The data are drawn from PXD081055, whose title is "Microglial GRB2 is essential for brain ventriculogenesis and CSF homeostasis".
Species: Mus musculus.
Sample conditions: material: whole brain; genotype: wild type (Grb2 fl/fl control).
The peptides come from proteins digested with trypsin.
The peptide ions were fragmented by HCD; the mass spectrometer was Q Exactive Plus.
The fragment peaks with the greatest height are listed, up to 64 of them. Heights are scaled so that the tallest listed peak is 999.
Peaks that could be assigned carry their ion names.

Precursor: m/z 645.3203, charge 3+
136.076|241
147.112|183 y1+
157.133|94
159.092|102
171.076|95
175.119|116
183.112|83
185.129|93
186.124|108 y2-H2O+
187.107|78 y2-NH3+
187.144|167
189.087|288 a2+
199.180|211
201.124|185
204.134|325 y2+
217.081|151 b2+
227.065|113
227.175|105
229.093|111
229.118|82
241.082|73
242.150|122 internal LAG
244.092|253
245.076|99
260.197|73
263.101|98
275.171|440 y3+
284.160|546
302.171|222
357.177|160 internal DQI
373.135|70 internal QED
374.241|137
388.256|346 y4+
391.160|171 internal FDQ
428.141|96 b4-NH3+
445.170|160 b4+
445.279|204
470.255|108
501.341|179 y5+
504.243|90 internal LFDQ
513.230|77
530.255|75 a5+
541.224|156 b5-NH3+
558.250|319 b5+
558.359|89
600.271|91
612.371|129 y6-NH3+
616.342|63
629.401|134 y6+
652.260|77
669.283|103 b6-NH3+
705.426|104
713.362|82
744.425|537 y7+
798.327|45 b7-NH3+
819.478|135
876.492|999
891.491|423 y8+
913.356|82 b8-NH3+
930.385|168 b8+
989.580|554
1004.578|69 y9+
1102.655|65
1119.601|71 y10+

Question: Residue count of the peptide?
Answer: 17 amino acid residues.

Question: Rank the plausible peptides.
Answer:
* SENNLQEDLFDQILAGK	99%

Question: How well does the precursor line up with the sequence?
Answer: Theory gives m/z 645.3216; the error is then -2.0 ppm.

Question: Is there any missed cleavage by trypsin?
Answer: No, none.

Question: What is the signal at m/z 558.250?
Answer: The peak at m/z 558.250 comes from b5+, that is, the first 5 residues (SENNL), charge 1+.

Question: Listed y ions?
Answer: y1, y2, y3, y4, y5, y6, y7, y8, y9 and y10.